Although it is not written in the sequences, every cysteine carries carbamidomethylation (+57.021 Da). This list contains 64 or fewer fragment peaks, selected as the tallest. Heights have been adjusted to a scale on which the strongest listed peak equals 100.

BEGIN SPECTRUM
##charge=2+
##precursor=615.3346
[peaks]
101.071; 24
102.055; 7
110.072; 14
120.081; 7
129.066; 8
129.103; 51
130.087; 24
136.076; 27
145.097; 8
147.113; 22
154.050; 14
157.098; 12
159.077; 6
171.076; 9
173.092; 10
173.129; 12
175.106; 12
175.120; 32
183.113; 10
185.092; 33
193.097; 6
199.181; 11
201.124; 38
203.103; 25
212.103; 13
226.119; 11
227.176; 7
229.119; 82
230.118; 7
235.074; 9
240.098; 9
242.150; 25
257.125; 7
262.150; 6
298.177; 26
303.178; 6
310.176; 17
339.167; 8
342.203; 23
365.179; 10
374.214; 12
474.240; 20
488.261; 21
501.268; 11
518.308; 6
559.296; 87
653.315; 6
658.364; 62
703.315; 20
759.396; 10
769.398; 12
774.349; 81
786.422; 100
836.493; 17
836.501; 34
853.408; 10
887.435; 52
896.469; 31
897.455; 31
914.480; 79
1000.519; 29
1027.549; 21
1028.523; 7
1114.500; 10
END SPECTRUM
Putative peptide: TTIQQVANAQR (0.99)
Molecular formula: C50H88N18O18
Calculated monoisotopic mass: 1228.6524 Da
Bond coverage: 9 of 10
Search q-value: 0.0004
From protein: Protein transport protein Sec31, putative (Tb11.02.4040, Q385F2)
Location: 1156-1166
Taxon: Trypanosoma brucei
Neutral mass: 1228.655 Da
Residues the ladder does not order: none
Peak annotations:
y7	786.422
y5	559.296
y8	914.480
y6	658.364
b2-18	185.092
y1	175.120
y8-17	897.455
b3-18	298.177
b2	203.103
imm(Q)	101.071
y4	488.261
y7-17	769.398
a2	175.106
y3	374.214
int ANA	257.125
y2	303.178

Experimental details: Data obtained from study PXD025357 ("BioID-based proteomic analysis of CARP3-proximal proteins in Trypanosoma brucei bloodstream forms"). Taxonomy: Trypanosoma brucei. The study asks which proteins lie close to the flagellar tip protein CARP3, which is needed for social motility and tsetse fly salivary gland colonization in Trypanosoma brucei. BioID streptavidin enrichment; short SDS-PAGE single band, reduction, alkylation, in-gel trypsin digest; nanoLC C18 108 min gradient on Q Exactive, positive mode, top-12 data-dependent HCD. The sample: material: cells; time: bloodstream form. The digest was prepared with trypsin. For these measurements the instrument was Q Exactive. Multiply charged fragments may be listed at their singly charged m/z, since the data were charge-deconvoluted.